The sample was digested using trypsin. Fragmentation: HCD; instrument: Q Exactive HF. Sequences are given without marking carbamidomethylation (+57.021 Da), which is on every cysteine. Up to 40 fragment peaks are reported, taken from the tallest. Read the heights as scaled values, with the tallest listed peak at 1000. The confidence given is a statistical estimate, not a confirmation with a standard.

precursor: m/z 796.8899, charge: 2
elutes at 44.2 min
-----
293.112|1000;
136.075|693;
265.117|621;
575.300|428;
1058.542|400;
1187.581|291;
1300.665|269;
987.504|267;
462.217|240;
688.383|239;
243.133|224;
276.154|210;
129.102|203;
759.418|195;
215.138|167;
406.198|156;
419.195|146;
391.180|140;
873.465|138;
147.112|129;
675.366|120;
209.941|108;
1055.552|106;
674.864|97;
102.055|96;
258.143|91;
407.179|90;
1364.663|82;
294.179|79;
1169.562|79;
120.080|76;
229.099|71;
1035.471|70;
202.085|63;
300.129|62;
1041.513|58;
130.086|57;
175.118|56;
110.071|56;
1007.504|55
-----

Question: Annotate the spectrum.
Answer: Imm-E (102.055); y1-H2O (129.102); y1-NH3 (130.086); Imm-Y (136.075); y1 (147.112); int EL-CO (215.138); int EL (243.133); y2-H2O (258.143); a2 (265.117); y2 (276.154); b2 (293.112); int ANN (300.129); y3 (391.180); b3 (406.198); y4 (462.217); y5 (575.300); y6 (688.383); y7 (759.418); y8 (873.465); y9 (987.504); y10-NH3 (1041.513); y10 (1058.542); y11-H2O (1169.562); y11 (1187.581); y12 (1300.665)

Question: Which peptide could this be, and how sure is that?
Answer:
1. YELEANNAILADEK, confident

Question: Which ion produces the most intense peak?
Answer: m/z 293.112 is b2: the first 2 residues (YE), charge 1+.